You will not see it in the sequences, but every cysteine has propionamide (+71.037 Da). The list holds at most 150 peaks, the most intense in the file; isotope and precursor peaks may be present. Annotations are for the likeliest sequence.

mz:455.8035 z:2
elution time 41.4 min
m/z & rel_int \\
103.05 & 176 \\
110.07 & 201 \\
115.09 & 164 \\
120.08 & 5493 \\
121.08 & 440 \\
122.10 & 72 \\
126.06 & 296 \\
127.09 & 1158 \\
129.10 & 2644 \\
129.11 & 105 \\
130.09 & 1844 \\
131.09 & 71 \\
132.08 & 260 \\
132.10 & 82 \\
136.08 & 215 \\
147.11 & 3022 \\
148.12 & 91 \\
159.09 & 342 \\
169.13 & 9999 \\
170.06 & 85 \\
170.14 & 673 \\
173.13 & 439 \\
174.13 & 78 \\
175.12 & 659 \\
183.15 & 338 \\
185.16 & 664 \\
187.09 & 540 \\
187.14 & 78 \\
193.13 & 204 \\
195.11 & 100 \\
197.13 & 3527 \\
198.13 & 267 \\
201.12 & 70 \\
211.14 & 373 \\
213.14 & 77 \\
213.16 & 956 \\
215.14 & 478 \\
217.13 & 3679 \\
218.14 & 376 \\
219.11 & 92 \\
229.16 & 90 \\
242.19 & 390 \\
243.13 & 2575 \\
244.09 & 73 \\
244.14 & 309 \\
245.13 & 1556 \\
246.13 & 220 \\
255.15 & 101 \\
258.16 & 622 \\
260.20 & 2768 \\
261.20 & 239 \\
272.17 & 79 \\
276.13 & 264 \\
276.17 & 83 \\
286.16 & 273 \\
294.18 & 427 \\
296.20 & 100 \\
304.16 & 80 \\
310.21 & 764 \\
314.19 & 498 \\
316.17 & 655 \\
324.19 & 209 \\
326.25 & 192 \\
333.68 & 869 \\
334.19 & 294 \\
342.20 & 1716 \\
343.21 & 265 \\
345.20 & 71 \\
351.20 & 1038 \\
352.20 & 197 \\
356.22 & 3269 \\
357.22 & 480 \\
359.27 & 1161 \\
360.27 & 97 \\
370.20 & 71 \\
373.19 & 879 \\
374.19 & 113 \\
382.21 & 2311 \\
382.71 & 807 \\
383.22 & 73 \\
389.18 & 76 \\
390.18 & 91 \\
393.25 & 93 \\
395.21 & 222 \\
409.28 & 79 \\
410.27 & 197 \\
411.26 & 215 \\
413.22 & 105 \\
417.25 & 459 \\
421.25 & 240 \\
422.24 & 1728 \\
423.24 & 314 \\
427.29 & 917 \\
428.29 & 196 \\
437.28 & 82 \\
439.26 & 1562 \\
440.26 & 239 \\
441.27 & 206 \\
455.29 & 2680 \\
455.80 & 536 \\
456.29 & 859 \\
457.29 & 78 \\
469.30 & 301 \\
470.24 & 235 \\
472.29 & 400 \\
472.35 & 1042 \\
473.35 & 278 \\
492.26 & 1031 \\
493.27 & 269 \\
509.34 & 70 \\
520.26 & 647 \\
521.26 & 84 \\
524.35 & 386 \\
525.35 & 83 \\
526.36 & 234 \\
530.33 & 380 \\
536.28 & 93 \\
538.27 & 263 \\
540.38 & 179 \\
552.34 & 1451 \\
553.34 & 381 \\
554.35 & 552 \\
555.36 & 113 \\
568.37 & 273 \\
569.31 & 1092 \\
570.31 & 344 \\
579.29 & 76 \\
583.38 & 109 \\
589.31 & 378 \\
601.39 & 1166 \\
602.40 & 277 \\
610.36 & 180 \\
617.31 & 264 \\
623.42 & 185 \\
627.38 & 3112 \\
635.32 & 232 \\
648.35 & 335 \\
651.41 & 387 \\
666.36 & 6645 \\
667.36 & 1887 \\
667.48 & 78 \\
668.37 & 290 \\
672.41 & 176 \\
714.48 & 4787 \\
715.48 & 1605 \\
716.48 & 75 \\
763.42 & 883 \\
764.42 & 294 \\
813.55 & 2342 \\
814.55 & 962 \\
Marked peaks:
m/z 147.11: y1
m/z 260.20: y2
m/z 359.27: y3
m/z 472.35: y4
m/z 601.39: y5
m/z 714.48: y6
m/z 813.55: y7
m/z 197.13: b2
m/z 310.21: b3
m/z 439.26: b4
m/z 552.34: b5
m/z 651.41: b6
m/z 129.10: y1-H2O
m/z 130.09: y1-NH3
m/z 242.19: y2-H2O
m/z 583.38: y5-H2O
m/z 421.25: b4-H2O
m/z 169.13: a2
m/z 411.26: a4
m/z 524.35: a5
m/z 623.42: a6
m/z 455.80: prec++
m/z 324.19: int(VLE-H2O)
m/z 326.25: int(LVL)
m/z 342.20: int(VLE)
m/z 356.22: int(LEL)
m/z 455.29: int(VLEL)
m/z 131.09: y1-NH3 M+1
m/z 148.12: y1 M+1
m/z 170.14: a2 M+1
m/z 198.13: b2 M+1
m/z 261.20: y2 M+1
m/z 343.21: int(VLE) M+1
m/z 357.22: int(LEL) M+1
m/z 360.27: y3 M+1
m/z 440.26: b4 M+1
m/z 456.29: int(VLEL) M+1
m/z 457.29: int(VLEL) M+2
m/z 473.35: y4 M+1
m/z 525.35: a5 M+1
m/z 553.34: b5 M+1
m/z 602.40: y5 M+1
m/z 715.48: y6 M+1
m/z 716.48: y6 M+2
m/z 814.55: y7 M+1
Top candidate: PVLELVLK (99%)
Cleavages seen: 7 of 7; Measured neutral mass: 909.592 Da; Order taken from the database: none

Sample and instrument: Proteins were digested with trypsin. Source instrument: Q Exactive.